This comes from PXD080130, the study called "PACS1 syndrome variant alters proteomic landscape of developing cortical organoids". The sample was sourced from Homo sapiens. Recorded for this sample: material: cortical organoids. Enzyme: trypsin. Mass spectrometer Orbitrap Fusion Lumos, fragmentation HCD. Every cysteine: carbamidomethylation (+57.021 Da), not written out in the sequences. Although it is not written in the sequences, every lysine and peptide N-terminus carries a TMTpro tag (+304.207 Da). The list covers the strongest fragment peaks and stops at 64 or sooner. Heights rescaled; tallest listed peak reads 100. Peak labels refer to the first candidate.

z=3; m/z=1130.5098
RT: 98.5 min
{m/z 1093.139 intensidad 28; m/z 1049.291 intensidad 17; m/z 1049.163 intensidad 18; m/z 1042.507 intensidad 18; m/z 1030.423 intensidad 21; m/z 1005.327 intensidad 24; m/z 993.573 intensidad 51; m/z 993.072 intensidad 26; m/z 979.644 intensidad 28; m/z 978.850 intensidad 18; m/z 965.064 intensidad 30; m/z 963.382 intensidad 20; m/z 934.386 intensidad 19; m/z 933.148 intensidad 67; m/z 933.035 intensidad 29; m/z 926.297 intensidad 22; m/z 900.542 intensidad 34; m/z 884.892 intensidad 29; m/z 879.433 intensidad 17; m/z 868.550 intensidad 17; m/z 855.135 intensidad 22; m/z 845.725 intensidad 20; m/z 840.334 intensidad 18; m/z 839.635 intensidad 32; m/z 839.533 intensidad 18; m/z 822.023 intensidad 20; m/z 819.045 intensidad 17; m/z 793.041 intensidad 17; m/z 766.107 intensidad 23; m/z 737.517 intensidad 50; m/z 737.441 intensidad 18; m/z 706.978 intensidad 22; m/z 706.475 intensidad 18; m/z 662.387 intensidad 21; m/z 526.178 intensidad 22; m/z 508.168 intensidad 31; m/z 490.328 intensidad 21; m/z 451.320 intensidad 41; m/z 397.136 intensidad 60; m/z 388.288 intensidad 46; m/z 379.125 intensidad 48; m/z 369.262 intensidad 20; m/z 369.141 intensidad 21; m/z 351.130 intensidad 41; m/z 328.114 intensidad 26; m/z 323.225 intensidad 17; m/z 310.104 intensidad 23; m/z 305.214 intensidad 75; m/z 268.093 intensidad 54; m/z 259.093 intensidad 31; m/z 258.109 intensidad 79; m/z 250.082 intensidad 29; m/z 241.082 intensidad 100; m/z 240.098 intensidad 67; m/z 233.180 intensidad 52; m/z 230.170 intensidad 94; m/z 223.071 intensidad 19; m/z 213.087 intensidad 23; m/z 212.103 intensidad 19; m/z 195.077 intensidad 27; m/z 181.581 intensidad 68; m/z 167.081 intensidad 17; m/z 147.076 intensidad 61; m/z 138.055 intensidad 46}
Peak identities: 147.076 -> y1 +Q | 737.517 -> b1 +K | 369.262 -> b1++ | 979.644 -> b3 +LE | 490.328 -> b3++ | 706.475 -> b4++ +K | 993.072 -> b9++ | 258.109 -> y2-H2O | 259.093 -> y2-NH3 | 305.214 -> cleaved tag | 706.978 -> b4++ 13C | 993.573 -> b9++ 13C
Candidate sequences:
#1 KLEKEEEEGIS[Phospho]QES[Phospho]S[Phospho]EEEQ - 45%
Observed mass: 3388.508 Da